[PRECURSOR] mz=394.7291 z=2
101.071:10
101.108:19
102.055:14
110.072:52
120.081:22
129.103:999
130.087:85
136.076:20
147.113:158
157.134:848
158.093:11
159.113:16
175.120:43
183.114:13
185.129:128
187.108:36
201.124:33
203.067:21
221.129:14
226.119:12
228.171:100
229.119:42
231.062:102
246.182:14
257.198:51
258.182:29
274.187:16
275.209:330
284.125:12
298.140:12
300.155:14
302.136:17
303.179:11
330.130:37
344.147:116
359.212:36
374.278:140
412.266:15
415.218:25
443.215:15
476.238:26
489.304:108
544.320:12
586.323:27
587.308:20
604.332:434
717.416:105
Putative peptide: ALDDVKK, 99%
Formula: C34H61N9O12
Monoisotopic mass: 787.4440 Da
Mass error: -0.4 ppm
Matched intensity: 90%
Bonds covered: 6 of 6
Residues the ladder does not order: none
Labelled peaks:
101.11: immonium K
129.10: y1-H2O
130.09: y1-NH3
147.11: y1
157.13: a2
185.13: b2
201.12: internal-LD-CO
203.07: internal-DD-CO
228.17: internal-VK
229.12: internal-LD
231.06: internal-DD
257.20: y2-H2O
258.18: y2-NH3
275.21: y2
300.16: b3
330.13: internal-DDV
344.15: internal-LDD
359.21: y6^2+
374.28: y3
443.22: internal-LDDV
489.30: y4
586.32: y5-H2O
587.31: y5-NH3
604.33: y5
717.42: y6

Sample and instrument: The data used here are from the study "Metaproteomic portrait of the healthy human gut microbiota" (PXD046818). Enzymatic digestion was performed using trypsin. The fragmentation method was HCD, and the measurements were made on orbitrap.